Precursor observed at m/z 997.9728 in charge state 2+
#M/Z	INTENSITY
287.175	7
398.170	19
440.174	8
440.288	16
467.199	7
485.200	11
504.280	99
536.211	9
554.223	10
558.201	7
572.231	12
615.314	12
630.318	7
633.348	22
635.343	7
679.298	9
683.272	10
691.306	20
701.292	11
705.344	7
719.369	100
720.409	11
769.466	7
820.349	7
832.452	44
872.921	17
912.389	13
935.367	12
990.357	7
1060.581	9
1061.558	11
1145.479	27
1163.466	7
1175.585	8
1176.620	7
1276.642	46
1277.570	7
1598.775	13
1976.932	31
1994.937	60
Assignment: SYFSSFTDDIISQPM[Oxidation]LK (99%)
Monoisotopic mass: 1993.9343 Da
Matched intensity: 70%
Bonds covered: 10 of 16
Protein: Mitochondrial import receptor subunit TOM70 (TOMM70, Q08E34)
Measured neutral mass: 1993.931 Da
Peak assignments:
b3: 398.17
b4-H2O: 467.20
b4: 485.20
y4: 504.28
b5-H2O: 554.22
b5: 572.23
y5-NH3: 615.31
y11-NH3++: 630.32
b6-H2O: 701.29
y6: 719.37
b7: 820.35
y7: 832.45
y15++: 872.92
b8: 935.37
y9: 1060.58
b10-H2O: 1145.48
b10: 1163.47
y10: 1175.59
y11: 1276.64
parent: 1994.94

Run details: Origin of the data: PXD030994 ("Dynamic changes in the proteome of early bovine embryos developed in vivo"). The sample material stems from Bos taurus. The peptides come from proteins digested with trypsin. Measured on timsTOF Pro.